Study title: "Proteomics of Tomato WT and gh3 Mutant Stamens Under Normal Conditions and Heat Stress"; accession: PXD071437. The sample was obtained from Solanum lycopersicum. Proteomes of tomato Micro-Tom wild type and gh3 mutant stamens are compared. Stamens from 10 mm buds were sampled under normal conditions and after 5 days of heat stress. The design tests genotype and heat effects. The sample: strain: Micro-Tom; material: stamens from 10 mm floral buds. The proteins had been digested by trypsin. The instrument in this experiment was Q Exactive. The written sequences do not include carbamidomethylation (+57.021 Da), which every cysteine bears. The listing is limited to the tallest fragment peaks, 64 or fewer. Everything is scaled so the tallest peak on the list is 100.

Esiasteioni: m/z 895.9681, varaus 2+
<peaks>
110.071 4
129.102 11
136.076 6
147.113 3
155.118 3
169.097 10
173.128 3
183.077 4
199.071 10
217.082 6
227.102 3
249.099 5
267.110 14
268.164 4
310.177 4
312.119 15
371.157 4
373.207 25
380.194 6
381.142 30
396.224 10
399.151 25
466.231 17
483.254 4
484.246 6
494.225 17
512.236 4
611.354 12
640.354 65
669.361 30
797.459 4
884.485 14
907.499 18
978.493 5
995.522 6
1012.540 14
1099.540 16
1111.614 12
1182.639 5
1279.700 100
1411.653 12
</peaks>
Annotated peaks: y1 +K (147.113), y3 +PE (373.207), y6 +PAQ (669.361), y7 +K (797.459), y8 +S (884.485), y9 +Q (1012.540), y10 +V (1111.614), y11 +A (1182.639), y12 +P (1279.700), y12^2+ (640.354), b2 +[Gln->pyro-Glu]-QA (183.077), b3 +E (312.119), b4 +S (399.151), b5 +I (512.236), y1-H2O (129.102), y4-H2O (483.254), y4-NH3 (484.246), y9-NH3 (995.522), b4-H2O (381.142), b5-H2O (494.225), a4 (371.157), internal-PA (169.097), internal-ES-H2O (199.071), internal-ES (217.082), internal-PE (227.102), internal-PAV (268.164), internal-PAVQ (396.224), internal-PAVQSK (611.354)
Interpretation: [Gln->pyro-Glu]-QAESIPAVQSKPAQPEK (prob. 0.99)
Calculated mass: 1789.9210 Da
Error: +0.3 ppm
Matched intensity: 80%
Bond coverage: 12 of 16
Organism: Solanum lycopersicum
Neutral mass: 1789.922 Da
Residues whose order the peaks leave open: Q1-A2, P12-Q14, P15-E16